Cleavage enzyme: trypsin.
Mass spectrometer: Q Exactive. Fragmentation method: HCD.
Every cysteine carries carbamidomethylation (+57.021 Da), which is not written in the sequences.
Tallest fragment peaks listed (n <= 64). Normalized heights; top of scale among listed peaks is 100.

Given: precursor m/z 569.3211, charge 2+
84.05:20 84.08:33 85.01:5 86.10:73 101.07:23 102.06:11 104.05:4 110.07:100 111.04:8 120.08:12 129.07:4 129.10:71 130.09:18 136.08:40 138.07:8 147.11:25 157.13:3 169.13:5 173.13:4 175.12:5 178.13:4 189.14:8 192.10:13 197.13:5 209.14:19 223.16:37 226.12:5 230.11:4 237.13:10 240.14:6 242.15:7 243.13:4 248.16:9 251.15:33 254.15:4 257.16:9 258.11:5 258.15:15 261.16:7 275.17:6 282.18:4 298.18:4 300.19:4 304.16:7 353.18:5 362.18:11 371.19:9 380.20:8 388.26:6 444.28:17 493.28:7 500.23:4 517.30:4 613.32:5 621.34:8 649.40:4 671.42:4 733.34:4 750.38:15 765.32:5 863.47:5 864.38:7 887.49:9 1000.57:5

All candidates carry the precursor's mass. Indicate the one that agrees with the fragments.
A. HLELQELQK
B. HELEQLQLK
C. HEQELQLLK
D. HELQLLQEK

A, i.e. HLELQELQK.

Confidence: high
Peak identities:
84.05  Imm-E-H2O
84.08  Imm-K-NH3
86.10  Imm-L/I
101.07  Imm-Q
102.06  Imm-E
110.07  Imm-H
129.10  y1-H2O
130.09  y1-NH3
147.11  y1
223.16  a2
230.11  int QE-CO
242.15  int LQ
243.13  int LE
251.15  b2
257.16  y2-H2O
258.11  int QE
258.15  y2-NH3
275.17  y2
353.18  int ELQ-H2O
362.18  b3-H2O
371.19  int ELQ
380.20  b3
388.26  y3
493.28  b4
517.30  y4
621.34  b5
750.38  b6
863.47  b7
887.49  y7
1000.57  y8